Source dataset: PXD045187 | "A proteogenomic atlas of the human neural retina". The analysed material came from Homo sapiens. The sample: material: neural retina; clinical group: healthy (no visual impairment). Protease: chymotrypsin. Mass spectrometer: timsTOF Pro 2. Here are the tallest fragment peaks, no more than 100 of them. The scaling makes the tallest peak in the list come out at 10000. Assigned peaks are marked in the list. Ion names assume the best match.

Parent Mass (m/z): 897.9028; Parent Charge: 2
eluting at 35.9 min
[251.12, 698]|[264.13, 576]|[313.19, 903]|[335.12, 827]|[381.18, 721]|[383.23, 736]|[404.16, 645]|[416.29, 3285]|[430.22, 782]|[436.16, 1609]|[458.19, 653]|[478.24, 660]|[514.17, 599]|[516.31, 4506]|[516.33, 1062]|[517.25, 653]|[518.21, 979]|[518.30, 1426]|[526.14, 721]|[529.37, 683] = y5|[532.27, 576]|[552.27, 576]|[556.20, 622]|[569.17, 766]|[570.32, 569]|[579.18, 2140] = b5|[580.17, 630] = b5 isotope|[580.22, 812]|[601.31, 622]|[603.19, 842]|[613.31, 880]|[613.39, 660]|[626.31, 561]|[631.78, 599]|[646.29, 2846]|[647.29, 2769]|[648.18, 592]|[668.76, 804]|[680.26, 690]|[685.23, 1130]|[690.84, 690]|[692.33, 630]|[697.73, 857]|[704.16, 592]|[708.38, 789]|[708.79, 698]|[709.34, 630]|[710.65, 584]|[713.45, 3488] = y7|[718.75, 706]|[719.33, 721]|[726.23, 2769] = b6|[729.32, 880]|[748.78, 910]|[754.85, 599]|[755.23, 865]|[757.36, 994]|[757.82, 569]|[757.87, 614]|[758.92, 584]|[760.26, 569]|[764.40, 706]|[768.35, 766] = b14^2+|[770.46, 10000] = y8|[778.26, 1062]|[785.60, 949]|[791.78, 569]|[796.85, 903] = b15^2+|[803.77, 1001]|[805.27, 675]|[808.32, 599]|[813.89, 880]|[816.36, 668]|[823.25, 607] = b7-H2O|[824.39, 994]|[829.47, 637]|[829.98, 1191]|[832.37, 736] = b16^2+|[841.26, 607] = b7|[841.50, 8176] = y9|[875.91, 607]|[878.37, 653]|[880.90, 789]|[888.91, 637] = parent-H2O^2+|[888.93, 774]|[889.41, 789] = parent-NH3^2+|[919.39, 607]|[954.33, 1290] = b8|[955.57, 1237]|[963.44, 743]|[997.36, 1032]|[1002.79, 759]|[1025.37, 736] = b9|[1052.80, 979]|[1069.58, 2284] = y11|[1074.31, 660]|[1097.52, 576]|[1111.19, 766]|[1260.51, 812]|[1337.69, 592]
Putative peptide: GC(cam)DMDFDIAGPSIRGAL
Probability correct: 0.90
PTMs: carbamidomethylation on C2
Theoretical neutral mass: 1793.8077 Da
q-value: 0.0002
Source protein: Non-selective voltage-gated ion channel VDAC1 (VDAC1, P21796)
Location: 126-142
Residues whose order the peaks leave open: G1-D5, P11-S12, I13-R14